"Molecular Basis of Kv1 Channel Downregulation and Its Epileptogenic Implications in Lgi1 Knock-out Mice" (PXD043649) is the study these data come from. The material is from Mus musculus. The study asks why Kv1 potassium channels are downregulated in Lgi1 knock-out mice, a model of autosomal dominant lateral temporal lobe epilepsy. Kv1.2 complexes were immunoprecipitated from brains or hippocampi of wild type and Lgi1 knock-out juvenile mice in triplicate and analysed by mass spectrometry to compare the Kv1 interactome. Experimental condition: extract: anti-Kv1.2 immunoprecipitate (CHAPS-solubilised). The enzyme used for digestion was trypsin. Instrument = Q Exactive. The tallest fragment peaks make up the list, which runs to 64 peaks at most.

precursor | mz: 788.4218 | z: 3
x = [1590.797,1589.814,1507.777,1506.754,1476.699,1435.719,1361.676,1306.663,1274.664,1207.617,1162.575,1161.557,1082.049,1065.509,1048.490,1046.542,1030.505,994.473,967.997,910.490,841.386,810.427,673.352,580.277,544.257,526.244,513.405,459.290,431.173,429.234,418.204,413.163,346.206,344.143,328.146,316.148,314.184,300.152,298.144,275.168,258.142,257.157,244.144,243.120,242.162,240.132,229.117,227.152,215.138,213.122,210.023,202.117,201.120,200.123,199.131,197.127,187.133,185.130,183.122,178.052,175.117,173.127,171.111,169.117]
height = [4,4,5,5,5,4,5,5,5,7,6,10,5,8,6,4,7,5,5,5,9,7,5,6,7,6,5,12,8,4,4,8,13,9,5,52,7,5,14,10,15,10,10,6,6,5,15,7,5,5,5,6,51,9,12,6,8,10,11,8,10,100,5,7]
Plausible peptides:
1) SLDLDSIIAEVK[Methyl]AQYEDIAQK	0.80
2) SLDLDSIIAE[Methyl]VKAQYEDIAQK	0.10
Same sequence; the site is what is uncertain.
Marked peaks, taking the likeliest candidate:
mz,ion
173.13,a2
316.15,b3
201.12,b2
258.14,y2-NH3
229.12,internal LD
346.21,y3
459.29,y4
257.16,y2-H2O
275.17,y2
344.14,internal DLD
1065.51,y9
431.17,internal DLDS
1207.62,y10
544.26,b5
810.43,y14++
526.24,b5-H2O
1048.49,y9-NH3
994.47,y8
300.15,internal AEV
1082.05,y19++
910.49,y16++
968.00,y17++
1506.75,y13
1306.66,y11
429.23,b4
1435.72,y12